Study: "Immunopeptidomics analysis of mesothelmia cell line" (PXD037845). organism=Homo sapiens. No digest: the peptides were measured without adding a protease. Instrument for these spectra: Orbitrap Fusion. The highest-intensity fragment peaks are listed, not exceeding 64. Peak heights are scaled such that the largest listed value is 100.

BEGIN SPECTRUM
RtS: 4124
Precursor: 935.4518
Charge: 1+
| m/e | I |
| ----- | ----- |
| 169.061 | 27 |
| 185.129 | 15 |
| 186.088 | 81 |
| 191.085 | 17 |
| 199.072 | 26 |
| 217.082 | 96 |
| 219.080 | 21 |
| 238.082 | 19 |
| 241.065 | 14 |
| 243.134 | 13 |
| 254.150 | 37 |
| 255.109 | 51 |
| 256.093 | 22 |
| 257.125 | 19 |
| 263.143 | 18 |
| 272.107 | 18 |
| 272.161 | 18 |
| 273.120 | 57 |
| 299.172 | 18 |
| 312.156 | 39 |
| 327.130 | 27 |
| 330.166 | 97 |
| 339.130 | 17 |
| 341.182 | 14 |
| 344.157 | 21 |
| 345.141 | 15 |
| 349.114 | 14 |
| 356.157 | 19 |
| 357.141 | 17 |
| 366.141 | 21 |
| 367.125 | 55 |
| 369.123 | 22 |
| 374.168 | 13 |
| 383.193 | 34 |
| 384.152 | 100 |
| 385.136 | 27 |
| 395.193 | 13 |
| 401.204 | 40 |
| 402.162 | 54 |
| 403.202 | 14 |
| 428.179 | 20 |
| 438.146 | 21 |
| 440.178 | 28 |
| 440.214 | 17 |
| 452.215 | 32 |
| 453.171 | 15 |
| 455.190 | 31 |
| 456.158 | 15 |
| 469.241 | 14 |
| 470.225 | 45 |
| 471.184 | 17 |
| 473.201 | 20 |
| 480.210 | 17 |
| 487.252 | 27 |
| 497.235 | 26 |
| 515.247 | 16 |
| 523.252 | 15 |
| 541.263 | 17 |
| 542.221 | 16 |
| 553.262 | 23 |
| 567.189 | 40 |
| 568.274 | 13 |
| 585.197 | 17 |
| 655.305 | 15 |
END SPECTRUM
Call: GQSEIASML (high, 99%)
Mods: none; Molecular formula: C38H66N10O15S; Calculated mass: 934.4430 Da; Precursor mass error: +1.6 ppm; Share of listed intensity explained: 41%; Bonds covered: 5 of 8; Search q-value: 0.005; Protein's organism: Homo sapiens; Precursor neutral mass: 934.445 Da; Stretches of unproven order: G1-Q2, A6-S7, M8-L9
Fragment ions: b(2) 186.088; int(IAS-18) 254.150; y(2) 263.143; int(IAS) 272.161; b(3) 273.120; int(SEI-18) 312.156; int(QSE-18) 327.130; int(SEI) 330.166; int(QSE) 345.141; a(4) 374.168; b(4)-18 384.152; b(4)-17 385.136; int(SEIA) 401.204; b(4) 402.162; y(4)-18 403.202; a(5) 487.252; b(5)-18 497.235; b(5) 515.247; b(6)-18 568.274; b(7)-18 655.305